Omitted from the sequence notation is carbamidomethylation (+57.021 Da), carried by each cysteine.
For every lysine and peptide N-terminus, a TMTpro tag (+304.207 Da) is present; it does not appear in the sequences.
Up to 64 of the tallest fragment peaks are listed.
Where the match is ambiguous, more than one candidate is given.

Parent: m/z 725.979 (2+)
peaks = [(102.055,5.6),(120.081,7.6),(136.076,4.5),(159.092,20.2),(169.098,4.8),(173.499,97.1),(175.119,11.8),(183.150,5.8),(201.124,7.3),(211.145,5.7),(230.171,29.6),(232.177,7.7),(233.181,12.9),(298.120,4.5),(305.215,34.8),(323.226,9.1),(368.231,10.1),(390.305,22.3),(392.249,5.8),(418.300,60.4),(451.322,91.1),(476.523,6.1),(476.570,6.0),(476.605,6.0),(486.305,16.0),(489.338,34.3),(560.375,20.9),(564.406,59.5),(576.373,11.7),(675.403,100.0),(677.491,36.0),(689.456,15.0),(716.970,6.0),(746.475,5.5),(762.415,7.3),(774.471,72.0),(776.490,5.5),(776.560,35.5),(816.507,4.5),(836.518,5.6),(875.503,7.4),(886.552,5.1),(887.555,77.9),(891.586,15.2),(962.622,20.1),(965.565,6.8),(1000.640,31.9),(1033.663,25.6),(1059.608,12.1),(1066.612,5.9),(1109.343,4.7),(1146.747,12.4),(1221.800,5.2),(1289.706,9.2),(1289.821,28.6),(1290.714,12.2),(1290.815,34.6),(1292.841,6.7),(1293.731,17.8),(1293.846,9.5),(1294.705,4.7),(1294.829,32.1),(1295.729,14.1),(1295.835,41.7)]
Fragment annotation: y1 +K at 451.322; y2 +L at 564.406; y3 +I at 677.491; y4 +V at 776.560; y5 +D at 891.586; y6 +A at 962.622; y7 +A at 1033.663; b1 +L at 418.300; b2 +A at 489.338; b3 +A at 560.375; b4 +D at 675.403; b5 +V at 774.471; b6 +I at 887.555; b7 +L at 1000.640; a1 at 390.305; a5 at 746.475; parent-H2O++ at 716.970; tag ion at 305.215
What it could be:
- LAADVILK [0.99]
PTMs: only the fixed ones
Chemical formula: C55[13C]14H121N11[15N]4O17
Theoretical neutral mass: 1449.9416 Da
Backbone bonds with an ion: 7 of 7
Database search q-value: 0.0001
Protein's organism: Mus musculus
Measured neutral mass: 1449.943 Da
Order not fixed by the main ion series: none

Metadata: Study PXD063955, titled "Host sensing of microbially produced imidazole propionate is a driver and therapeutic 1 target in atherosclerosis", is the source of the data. Source organism: Mus musculus. The proteins had been digested by trypsin. The mass spectrometer used was Orbitrap Fusion, with HCD as the fragmentation method.